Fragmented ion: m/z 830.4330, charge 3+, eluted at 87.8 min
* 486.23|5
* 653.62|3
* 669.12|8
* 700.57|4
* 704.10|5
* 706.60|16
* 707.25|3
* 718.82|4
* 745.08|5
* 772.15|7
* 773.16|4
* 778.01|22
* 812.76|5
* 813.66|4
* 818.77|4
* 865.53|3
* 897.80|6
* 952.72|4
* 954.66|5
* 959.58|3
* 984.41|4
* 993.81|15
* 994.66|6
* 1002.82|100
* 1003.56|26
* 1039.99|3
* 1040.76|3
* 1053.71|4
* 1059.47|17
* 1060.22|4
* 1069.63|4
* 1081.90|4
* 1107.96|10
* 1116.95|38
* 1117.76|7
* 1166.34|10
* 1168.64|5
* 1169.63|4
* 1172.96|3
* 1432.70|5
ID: SAVDLPIHLHTHDTSGNGLLTYK
Match confidence: very strong, 99%
Modifications: none; Theoretical neutral mass: 2488.2710 Da; Matched intensity: 68%; Source protein: Pyruvate carboxylase (pycA, A0A0H3JRU9); Location: 732-754; Order taken from the database: S1-A2, P6-I7, H8-H10, G16-K23
Peak annotations: 1002.82 -> y18 2+, 1116.95 -> y20 2+, 778.01 -> y21 3+, 1059.47 -> y19 2+, 706.60 -> y19 3+, 993.81 -> y18-H2O 2+, 1107.96 -> y20-H2O 2+ or y20-NH3 2+, 1166.34 -> y21 2+, 897.80 -> y16 2+, 704.10 -> y13 2+, 1168.64 -> y11, 486.23 -> b5, 1053.71 -> y10, 952.72 -> y9, 1169.63 -> y11 isotope, 653.62 -> y12 2+, 865.53 -> y8

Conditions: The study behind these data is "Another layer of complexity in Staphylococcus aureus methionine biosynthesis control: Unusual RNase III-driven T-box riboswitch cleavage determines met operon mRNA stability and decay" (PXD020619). Sample species: Staphylococcus aureus subsp. aureus str. Newman. The protein sample was treated with trypsin for digestion. For these spectra the fragmentation method was CID. Fragment masses are of low resolution, good to about 0.5 m/z.